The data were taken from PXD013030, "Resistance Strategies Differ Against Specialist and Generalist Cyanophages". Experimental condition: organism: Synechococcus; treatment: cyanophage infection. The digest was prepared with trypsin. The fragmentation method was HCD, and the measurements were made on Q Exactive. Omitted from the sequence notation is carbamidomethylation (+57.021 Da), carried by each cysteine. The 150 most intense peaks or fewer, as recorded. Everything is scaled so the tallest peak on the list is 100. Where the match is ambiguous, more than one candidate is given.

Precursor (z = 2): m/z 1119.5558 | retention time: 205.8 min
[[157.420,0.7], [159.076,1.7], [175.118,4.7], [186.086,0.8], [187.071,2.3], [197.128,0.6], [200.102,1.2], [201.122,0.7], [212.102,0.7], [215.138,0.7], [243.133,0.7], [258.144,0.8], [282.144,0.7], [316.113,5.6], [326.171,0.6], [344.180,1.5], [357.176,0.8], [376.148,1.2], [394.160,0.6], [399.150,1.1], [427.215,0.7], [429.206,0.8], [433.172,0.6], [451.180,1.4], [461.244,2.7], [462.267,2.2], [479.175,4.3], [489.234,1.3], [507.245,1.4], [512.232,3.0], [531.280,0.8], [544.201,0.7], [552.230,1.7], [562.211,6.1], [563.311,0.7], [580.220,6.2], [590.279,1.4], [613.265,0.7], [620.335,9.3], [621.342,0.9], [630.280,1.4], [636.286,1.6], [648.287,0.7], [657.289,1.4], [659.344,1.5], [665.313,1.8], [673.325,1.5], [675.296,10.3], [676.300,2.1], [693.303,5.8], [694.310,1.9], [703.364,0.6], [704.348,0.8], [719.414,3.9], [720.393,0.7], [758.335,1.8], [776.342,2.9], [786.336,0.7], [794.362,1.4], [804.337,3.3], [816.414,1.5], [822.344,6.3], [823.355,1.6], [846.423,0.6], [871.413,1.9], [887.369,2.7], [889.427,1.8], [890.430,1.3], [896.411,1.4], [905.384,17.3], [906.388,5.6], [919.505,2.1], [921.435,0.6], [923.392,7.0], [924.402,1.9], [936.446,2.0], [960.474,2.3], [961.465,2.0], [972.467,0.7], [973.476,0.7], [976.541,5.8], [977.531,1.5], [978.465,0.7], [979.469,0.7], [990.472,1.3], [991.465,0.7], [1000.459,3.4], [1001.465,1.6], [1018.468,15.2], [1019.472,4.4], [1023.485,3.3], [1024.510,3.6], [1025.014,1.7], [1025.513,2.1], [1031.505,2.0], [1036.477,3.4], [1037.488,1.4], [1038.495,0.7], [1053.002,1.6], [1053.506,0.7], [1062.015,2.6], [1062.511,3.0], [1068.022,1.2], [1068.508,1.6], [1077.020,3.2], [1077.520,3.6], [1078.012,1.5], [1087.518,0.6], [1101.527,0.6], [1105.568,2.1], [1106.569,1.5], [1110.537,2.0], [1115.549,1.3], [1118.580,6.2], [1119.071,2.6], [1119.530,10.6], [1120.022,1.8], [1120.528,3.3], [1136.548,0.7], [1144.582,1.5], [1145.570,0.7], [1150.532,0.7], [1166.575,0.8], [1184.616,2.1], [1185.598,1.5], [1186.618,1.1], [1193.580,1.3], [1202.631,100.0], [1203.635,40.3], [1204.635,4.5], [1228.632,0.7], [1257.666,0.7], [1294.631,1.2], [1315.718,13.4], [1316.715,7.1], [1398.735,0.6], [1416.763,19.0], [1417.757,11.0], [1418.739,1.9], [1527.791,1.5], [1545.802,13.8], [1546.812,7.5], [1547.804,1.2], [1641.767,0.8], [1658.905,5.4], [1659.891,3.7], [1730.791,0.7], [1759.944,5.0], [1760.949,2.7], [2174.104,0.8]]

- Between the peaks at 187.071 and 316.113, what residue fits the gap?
  gap=129.042; residue=glutamate (E); residue mass=129.043

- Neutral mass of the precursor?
  The value is 2237.097 Da, the product of (m/z − 1.00728) and 2.

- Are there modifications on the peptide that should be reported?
  Yes - deamidation on N1.

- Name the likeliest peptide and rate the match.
  1. N(deam)AEYTLETLPEGSIVGTSSLR (prob. 99%)

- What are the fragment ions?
  a2 159.076 | y1 175.118 | b2 187.071 | internal TL-H2O 197.128 | internal SI 201.122 | internal TL 215.138 | internal LE 243.133 | internal GSI 258.144 | b3 316.113 | internal TLE-H2O 326.171 | internal TLE 344.180 | internal EYT-H2O 376.148 | internal EYT 394.160 | a4 451.180 | y4 462.267 | b4 479.175 | internal EYTL 507.245 | a5 552.230 | b5-H2O 562.211 | y5 563.311 | b5 580.220 | y6 620.335 | y6+i 621.342 | a6 665.313 | b6-H2O 675.296 | b6-H2O+i 676.300 | b6 693.303 | b6+i 694.310 | y7 719.414 | b7-H2O 804.337 | b7 822.344 | b8-H2O 905.384 | b8-H2O+i 906.388 | y9 919.505 | b8 923.392 | b8+i 924.402 | y10 976.541 | b9-H2O 1018.468 | b9-H2O+i 1019.472 | b9 1036.477 | b9+i 1037.488 | b9+2i 1038.495 | y11 1105.568 | y11+i 1106.569 | prec-H2O^2 1110.537 | y12-H2O 1184.616 | y12-NH3 1185.598 | y12 1202.631 | y12+i 1203.635 | y12+2i 1204.635 | y13 1315.718 | y13+i 1316.715 | y14-H2O 1398.735 | y14 1416.763 | y14+i 1417.757 | y15-H2O 1527.791 | y15 1545.802 | y15+i 1546.812 | y15+2i 1547.804 | y16 1658.905 | y17 1759.944 | y17+i 1760.949